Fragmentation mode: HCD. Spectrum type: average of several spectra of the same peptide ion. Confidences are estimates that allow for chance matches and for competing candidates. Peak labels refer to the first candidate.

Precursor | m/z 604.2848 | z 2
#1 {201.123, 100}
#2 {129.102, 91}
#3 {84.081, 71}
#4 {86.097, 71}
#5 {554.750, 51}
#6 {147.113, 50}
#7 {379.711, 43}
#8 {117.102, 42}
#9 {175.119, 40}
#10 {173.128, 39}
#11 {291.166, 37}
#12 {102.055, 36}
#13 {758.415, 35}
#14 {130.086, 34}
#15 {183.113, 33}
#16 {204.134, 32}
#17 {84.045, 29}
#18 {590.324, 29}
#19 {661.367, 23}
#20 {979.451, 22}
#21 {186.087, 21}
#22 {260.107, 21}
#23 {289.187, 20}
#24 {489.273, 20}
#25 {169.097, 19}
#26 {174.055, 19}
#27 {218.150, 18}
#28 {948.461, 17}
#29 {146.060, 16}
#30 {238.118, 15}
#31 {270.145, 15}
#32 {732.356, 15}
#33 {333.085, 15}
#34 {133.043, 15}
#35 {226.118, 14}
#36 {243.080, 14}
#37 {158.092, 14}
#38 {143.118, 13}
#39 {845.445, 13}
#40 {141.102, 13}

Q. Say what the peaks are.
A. y1 +K at 147.113 | y2 +G at 204.134 | y3 +S at 291.166 | y9 at 948.461 | y10^2 +C(+57.02) at 554.750 | b2 +VC(+57.02) at 260.107 | y1-18 at 129.102 | y1-17 at 130.086 | int(C(+57.02)GD) at 333.085 | immonium E-18 at 84.045 | immonium K-17 at 84.081 | immonium E at 102.055 | immonium C(cam) at 133.043

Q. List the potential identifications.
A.
1. VC(+57.02)GDKEVESGK (confidence 99%)

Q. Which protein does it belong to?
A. Threonine--tRNA ligase (thrS, P0A8M3), residues 595 to 605.